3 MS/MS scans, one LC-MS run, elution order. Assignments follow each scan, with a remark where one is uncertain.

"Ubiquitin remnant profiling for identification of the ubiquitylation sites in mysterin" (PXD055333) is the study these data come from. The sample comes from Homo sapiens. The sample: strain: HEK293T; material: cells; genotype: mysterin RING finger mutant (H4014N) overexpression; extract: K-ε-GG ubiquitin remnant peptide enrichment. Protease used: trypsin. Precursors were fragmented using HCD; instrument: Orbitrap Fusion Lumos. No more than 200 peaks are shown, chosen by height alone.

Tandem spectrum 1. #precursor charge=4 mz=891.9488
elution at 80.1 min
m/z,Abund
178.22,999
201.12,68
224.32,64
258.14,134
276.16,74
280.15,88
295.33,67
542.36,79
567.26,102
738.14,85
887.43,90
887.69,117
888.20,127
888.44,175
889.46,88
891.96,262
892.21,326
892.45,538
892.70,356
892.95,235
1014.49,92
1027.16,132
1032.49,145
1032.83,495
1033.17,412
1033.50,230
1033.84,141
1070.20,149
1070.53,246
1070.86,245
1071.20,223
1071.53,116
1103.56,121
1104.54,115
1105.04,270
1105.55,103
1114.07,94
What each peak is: 276.16 [y2]; 1104.54 [y17²⁺]; 1032.49 [y25³⁺]; 1070.20 [y26³⁺]; 258.14 [b3]; 1114.07 [b21²⁺]; 1105.04 [b21-H2O²⁺]; 887.69 [precursor-NH3⁴⁺]; 891.96 [precursor⁴⁺]; 892.21 [precursor⁴⁺ 13C]; 1032.83 [y25³⁺ 13C]; 1033.17 [y25³⁺ 13C2]; 1033.50 [y25³⁺ 13C3]; 1070.53 [y26³⁺ 13C]; 1070.86 [y26³⁺ 13C2]; 1071.20 [y26³⁺ 13C3]; 1105.55 [b21-H2O²⁺ 13C]
Call: VGTVIGSNKLEQMPSKEDAIEHFMK[GG]LYEEK, probability 0.30; or VGTVIGSNKLEQMPSK[GG]EDAIEHFMKLYEEK, probability 0.25; or another sequence or form, probability 0.45

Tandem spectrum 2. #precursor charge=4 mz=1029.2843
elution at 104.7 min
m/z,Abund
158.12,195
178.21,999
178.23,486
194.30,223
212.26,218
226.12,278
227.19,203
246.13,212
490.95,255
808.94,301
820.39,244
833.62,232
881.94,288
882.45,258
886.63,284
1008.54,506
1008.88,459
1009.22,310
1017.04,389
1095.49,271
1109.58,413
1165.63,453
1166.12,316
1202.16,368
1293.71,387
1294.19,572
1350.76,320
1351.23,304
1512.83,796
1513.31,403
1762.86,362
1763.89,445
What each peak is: 1762.86 [y14]; 881.94 [y14²⁺]; 1017.04 [y17²⁺]; 1165.63 [y20²⁺]; 1293.71 [y23²⁺]; 1008.54 [y27³⁺]; 882.45 [y14²⁺ 13C]; 1008.88 [y27³⁺ 13C]; 1009.22 [y27³⁺ 13C2]
Call: MSASQLEALC[Carbamidomethyl]PQVINAALALAAKPQSKLAQENMDLFK[GG], probability 0.35; or MSASQLEALC[Carbamidomethyl]PQVINAALALAAKPQSK[GG]LAQENMDLFK, probability 0.25; or another sequence or form, probability 0.40

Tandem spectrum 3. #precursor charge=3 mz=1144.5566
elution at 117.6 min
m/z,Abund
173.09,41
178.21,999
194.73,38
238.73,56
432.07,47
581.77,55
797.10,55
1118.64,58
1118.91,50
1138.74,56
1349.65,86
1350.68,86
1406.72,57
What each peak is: 1349.65 [y22²⁺]; 173.09 [b2]
Call: TAFDDAIAELDTLNEDSYK[GG]DSTLIM[Oxidation]QLLR, probability 0.60; or another sequence or form, probability 0.40